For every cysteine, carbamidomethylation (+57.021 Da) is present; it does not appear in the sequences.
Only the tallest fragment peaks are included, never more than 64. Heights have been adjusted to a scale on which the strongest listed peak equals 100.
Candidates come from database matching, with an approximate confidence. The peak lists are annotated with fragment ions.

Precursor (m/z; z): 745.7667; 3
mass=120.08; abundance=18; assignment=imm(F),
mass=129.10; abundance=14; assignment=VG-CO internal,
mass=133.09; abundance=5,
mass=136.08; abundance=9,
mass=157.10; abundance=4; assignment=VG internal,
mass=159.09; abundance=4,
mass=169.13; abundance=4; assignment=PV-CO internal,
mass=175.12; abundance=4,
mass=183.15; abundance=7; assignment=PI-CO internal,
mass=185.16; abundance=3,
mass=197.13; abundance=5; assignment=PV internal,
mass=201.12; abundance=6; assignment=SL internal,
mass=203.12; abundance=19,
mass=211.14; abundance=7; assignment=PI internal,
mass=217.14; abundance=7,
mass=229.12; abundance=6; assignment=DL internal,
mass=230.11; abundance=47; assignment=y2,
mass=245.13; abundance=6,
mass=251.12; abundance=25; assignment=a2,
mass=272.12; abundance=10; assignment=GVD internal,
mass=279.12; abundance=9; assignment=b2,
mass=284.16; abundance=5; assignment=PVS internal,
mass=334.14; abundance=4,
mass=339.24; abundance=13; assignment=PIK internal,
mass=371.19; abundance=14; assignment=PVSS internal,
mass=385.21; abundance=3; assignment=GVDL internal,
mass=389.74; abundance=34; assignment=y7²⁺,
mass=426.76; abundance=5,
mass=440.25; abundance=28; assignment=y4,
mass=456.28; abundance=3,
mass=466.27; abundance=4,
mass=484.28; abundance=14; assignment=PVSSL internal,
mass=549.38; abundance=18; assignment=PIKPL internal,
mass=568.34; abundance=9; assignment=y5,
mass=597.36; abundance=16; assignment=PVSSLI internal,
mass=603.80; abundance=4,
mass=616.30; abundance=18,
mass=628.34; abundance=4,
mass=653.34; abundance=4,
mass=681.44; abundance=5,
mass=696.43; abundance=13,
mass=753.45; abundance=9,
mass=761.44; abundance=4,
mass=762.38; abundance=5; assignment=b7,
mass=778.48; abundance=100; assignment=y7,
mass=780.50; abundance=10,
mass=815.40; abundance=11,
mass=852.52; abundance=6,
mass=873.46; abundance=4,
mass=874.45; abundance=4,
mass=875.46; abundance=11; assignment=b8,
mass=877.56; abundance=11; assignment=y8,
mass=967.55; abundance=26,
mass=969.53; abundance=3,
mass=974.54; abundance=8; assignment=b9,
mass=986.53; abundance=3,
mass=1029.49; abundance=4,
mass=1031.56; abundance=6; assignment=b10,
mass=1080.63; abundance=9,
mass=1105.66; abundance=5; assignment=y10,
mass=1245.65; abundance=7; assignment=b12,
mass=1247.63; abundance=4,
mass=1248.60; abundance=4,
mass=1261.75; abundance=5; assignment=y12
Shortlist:
1. FMPVSSLIVGVDLVPIKPLPN: 99%
Calculated mass: 2234.2748 Da | Error: +1.5 ppm | Explained intensity: 68% | Backbone bonds with an ion: 12 of 20 | Species: Homo sapiens | Neutral mass: 2234.278 Da

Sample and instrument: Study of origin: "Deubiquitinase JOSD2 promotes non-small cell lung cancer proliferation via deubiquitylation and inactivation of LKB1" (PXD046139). Sample species: Homo sapiens. Recorded for this sample: material: cell lysate affinity pull-down. Proteins were digested with trypsin. The instrument was Q Exactive Plus, and the fragmentation method was HCD.